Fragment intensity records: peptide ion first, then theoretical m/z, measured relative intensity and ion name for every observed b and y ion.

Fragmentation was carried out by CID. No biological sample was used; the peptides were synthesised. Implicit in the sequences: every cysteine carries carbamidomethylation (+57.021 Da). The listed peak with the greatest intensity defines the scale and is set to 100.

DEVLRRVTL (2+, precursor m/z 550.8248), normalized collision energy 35
[233.150,4] "y2";
[245.077,10] "b2";
[307.169,1] "b5 2+";
[322.714,1] "y5 2+";
[332.218,1] "y3";
[344.145,4] "b3";
[379.256,1] "y6 2+";
[385.219,10] "b6 2+";
[428.790,47] "y7 2+";
[434.754,3] "b7 2+";
[457.229,1] "b4";
[485.277,7] "b8 2+";
[488.319,5] "y4";
[493.311,100] "y8 2+";
[613.330,2] "b5";
[644.420,1] "y5";
[757.504,1] "y6";
[769.432,1] "b6";
[856.573,1] "y7";
[868.500,1] "b7";
[969.548,1] "b8"

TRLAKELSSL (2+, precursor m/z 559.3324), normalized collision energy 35
[219.134,26] "y2";
[258.156,22] "b2";
[285.690,4] "b5 2+";
[306.166,17] "y3";
[350.211,11] "b6 2+";
[371.240,19] "b3";
[374.216,1] "y7 2+";
[406.753,48] "b7 2+";
[419.250,23] "y4";
[442.277,81] "b4";
[450.269,48] "b8 2+";
[493.785,75] "b9 2+";
[508.809,5] "y9 2+";
[548.293,8] "y5";
[570.372,75] "b5";
[676.388,15] "y6";
[699.415,58] "b6";
[747.425,7] "y7";
[812.499,100] "b7";
[860.509,19] "y8";
[899.531,19] "b8";
[986.563,6] "b9"

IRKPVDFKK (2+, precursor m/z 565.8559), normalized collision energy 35
[248.174,1] "b4 2+";
[269.155,1] "y4 2+";
[270.192,4] "b2";
[275.208,5] "y2";
[318.689,1] "y5 2+";
[355.221,1] "b6 2+";
[367.216,1] "y6 2+";
[398.287,7] "b3";
[422.276,47] "y3";
[428.756,10] "b7 2+";
[431.263,1] "y7 2+";
[492.803,100] "b8 2+";
[495.340,1] "b4";
[509.314,1] "y8 2+";
[537.303,8] "y4";
[594.409,5] "b5";
[636.372,1] "y5";
[709.436,89] "b6";
[733.424,5] "y6";
[856.504,27] "b7";
[861.519,5] "y7";
[984.599,16] "b8"

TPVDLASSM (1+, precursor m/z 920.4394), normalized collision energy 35
[298.176,6] "b3";
[324.122,2] "y3";
[395.159,12] "y4";
[413.203,20] "b4";
[508.244,24] "y5";
[526.287,36] "b5";
[597.324,67] "b6";
[623.271,8] "y6";
[684.356,100] "b7";
[722.339,3] "y7";
[771.388,34] "b8";
[819.392,6] "y8"

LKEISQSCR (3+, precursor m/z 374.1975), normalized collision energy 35
[121.597,1] "b2 2+";
[168.078,1] "y2 2+";
[175.119,19] "y1";
[186.118,2] "b3 2+";
[211.594,8] "y3 2+";
[242.186,12] "b2";
[275.624,15] "y4 2+";
[286.176,17] "b5 2+";
[319.140,26] "y5 2+";
[335.150,16] "y2";
[350.205,94] "b6 2+";
[371.229,1] "b3";
[375.682,1] "y6 2+";
[393.721,9] "b7 2+";
[422.182,100] "y3";
[440.203,18] "y7 2+";
[473.737,40] "b8 2+";
[484.313,21] "b4";
[504.251,61] "y8 2+";
[550.240,18] "y4";
[571.345,11] "b5";
[637.272,3] "y5";
[699.404,2] "b6";
[786.436,1] "b7";
[879.399,1] "y7"

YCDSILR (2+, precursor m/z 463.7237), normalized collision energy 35
[175.119,4] "y1";
[288.203,6] "y2";
[302.177,1] "y5 2+";
[324.101,35] "b2";
[382.192,8] "y6 2+";
[401.287,4] "y3";
[439.128,8] "b3";
[488.319,14] "y4";
[526.160,2] "b4";
[603.346,100] "y5";
[639.244,2] "b5";
[752.328,2] "b6";
[763.377,15] "y6"

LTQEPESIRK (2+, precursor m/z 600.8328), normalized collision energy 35
[215.139,2] "b2";
[303.214,4] "y2";
[343.198,7] "b3";
[365.216,4] "y6 2+";
[416.298,2] "y3";
[429.738,1] "y7 2+";
[472.240,17] "b4";
[493.767,20] "y8 2+";
[503.330,9] "y4";
[527.780,3] "b9 2+";
[544.291,29] "y9 2+";
[569.293,2] "b5";
[632.373,2] "y5";
[698.336,2] "b6";
[729.425,100] "y6";
[785.368,1] "b7";
[858.468,25] "y7";
[898.452,2] "b8";
[986.527,12] "y8";
[1054.553,4] "b9";
[1087.574,1] "y9"

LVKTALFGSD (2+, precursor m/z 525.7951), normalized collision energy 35
[213.160,26] "b2";
[221.077,8] "y2";
[257.173,1] "b5 2+";
[278.098,19] "y3";
[341.255,8] "b3";
[387.250,1] "b7 2+";
[415.760,3] "b8 2+";
[419.719,1] "y8 2+";
[425.167,40] "y4";
[442.302,6] "b4";
[469.253,3] "y9 2+";
[513.340,14] "b5";
[538.251,16] "y5";
[609.288,5] "y6";
[626.424,48] "b6";
[710.336,36] "y7";
[773.492,52] "b7";
[830.513,12] "b8";
[838.430,100] "y8";
[917.545,4] "b9";
[937.499,4] "y9"

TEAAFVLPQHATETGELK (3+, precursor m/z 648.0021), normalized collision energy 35
[195.123,1] "y3 2+";
[231.098,9] "b2";
[260.197,1] "y2";
[274.158,1] "y5 2+";
[302.135,7] "b3";
[373.172,5] "b4";
[389.203,1] "y7 2+";
[389.239,1] "y3";
[424.722,1] "y8 2+";
[446.261,1] "y4";
[493.251,1] "y9 2+";
[520.240,4] "b5";
[547.309,1] "y5";
[557.280,1] "y10 2+";
[583.304,1] "b11 2+";
[605.807,21] "y11 2+";
[619.309,5] "b6";
[633.828,1] "b12 2+";
[662.349,14] "y12 2+";
[676.351,1] "y6";
[698.349,1] "b13 2+";
[711.883,19] "y13 2+";
[732.393,6] "b7";
[748.873,1] "b14 2+";
[777.383,1] "b15 2+";
[777.399,1] "y7";
[785.417,24] "y14 2+";
[820.936,31] "y15 2+";
[829.445,1] "b8";
[841.905,1] "b16 2+";
[848.436,1] "y8";
[856.454,100] "y16 2+";
[920.976,1] "y17 2+";
[957.504,1] "b9";
[985.495,1] "y9";
[1094.563,1] "b10";
[1113.553,1] "y10";
[1165.600,1] "b11";
[1210.606,2] "y11";
[1266.648,1] "b12";
[1323.690,1] "y12";
[1395.690,1] "b13";
[1422.759,1] "y13"